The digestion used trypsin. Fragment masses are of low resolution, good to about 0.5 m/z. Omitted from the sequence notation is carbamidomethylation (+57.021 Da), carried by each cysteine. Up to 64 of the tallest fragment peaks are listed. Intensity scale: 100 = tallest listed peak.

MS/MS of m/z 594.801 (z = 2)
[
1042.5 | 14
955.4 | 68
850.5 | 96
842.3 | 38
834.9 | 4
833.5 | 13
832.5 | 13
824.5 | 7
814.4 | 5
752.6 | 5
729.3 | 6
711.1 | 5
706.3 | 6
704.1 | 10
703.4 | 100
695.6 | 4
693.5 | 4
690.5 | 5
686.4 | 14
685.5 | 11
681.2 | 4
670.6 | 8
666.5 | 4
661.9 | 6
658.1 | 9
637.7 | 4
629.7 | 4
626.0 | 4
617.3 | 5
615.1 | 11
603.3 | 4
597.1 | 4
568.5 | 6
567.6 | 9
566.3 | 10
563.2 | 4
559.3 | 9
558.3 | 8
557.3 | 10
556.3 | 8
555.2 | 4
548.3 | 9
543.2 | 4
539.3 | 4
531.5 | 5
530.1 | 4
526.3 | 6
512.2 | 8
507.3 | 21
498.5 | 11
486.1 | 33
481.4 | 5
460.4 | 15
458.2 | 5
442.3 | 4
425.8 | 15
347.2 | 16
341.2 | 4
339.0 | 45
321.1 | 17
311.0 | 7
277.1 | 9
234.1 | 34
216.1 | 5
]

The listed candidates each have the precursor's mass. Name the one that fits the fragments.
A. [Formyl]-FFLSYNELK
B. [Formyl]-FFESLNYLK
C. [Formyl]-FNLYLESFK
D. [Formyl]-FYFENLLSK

(D)
Tally of matched b and y ions: 4 for A, 3 for B, 3 for C and 14 for D.

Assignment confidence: good
Ions assigned: 703.4 y(6) | 850.5 y(7) | 955.4 b(7) | 339.0 b(2) | 842.3 b(6) | 234.1 y(2) | 486.1 b(3) | 507.3 y(8)++ | 321.1 b(2)-H2O | 347.2 y(3) | 425.8 y(7)++ | 460.4 y(4) | 686.4 y(6)-NH3 | 1042.5 b(8) | 833.5 y(7)-NH3 | 832.5 y(7)-H2O | 498.5 y(8)-H2O++ | 615.1 b(4) | 557.3 y(5)-NH3 | 556.3 y(5)-H2O | 824.5 b(6)-H2O | 729.3 b(5) | 216.1 y(2)-H2O | 458.2 a(3) | 442.3 y(4)-H2O